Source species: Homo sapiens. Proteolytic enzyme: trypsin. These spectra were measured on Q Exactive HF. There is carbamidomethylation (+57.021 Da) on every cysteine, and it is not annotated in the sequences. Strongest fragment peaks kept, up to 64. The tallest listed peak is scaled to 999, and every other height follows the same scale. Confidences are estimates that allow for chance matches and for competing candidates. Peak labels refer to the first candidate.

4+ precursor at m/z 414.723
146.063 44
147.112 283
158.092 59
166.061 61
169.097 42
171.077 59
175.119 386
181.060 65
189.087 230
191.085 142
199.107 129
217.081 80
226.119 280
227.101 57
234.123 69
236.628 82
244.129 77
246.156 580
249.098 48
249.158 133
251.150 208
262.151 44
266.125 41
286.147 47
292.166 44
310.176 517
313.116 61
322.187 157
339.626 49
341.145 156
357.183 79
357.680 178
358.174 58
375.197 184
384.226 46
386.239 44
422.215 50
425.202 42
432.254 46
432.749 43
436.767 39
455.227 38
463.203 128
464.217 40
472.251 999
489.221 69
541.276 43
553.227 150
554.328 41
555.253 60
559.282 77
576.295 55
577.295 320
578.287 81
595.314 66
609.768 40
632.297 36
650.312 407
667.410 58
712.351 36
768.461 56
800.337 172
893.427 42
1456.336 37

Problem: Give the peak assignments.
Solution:
175.119,y1
246.156,y2
375.197,y3
472.251,y4
236.628,y4++
559.282,y5
386.239,b3
554.328,b5
667.410,b6
768.461,b7
158.092,y1-NH3
357.183,y3-H2O
358.174,y3-NH3
455.227,y4-NH3
541.276,y5-H2O
578.287,y11-H2O++

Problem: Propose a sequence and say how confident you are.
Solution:
1. KKEPAITSQNSPEAR, 99%

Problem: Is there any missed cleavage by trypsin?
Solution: No cut occurred after K1 and K2, so the count is 2.

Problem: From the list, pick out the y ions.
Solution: y1, y2, y3, y4 and y5.

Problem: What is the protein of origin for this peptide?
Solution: Transcription elongation factor A protein 1 (TCEA1, P23193), residues 90 to 104.